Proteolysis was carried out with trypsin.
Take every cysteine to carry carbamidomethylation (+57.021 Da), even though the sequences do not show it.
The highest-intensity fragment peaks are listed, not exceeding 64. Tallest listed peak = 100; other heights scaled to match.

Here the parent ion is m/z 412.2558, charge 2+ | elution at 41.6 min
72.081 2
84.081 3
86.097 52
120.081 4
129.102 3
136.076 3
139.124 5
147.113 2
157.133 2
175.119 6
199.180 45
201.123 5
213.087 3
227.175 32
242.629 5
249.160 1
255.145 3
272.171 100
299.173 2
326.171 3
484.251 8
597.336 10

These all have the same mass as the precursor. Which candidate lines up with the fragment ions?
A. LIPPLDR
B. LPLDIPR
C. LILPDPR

Answer: C, LILPDPR.

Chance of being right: 90%
Peaks accounted for:
86.097: imm. L/I
175.119: y1
199.180: a2
213.087: PD internal
227.175: b2
242.629: y4^2
255.145: y2-17
272.171: y2
299.173: y5^2
326.171: LPD internal
484.251: y4
597.336: y5